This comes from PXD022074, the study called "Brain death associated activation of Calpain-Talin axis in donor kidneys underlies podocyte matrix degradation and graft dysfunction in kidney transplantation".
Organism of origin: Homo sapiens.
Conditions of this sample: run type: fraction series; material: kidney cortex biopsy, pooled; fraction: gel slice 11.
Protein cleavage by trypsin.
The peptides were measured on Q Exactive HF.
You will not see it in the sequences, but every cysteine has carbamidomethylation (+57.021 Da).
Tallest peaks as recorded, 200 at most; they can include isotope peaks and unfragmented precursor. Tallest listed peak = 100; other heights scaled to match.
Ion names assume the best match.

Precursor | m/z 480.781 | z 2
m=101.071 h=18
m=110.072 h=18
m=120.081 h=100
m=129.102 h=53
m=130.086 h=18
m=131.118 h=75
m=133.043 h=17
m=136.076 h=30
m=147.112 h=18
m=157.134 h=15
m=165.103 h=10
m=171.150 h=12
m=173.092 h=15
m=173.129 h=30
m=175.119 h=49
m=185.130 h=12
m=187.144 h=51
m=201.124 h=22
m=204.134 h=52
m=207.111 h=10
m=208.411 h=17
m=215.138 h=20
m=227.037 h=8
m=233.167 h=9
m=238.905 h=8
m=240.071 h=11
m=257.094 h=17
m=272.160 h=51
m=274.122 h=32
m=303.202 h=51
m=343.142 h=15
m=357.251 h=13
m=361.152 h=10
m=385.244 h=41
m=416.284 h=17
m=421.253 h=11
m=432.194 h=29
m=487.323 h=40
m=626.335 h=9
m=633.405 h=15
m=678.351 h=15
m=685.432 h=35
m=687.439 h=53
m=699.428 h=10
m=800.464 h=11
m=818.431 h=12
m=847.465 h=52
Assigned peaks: 147.112 = y1 +K, 204.134 = y2 +G, 303.202 = y3 +V, 416.284 = y4 +L, 487.323 = y5 +A, 687.439 = y7 +SI, 847.465 = y8 +C, 274.122 = b2 +IC, 361.152 = b3 +S, 129.102 = y1-H2O, 130.086 = y1-NH3, 343.142 = b3-H2O, 272.160 = int(SIA), 385.244 = int(SIAL), 133.043 = immonium C(cam)
Top hit: ICSIALVGK
How sure: 99%
Modifications: only the fixed ones | Matched intensity: 42% | Backbone bonds with an ion: 8 of 8 | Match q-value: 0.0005 | Organism: Homo sapiens | Precursor neutral mass: 959.547 Da | Order not shown by the fragments: none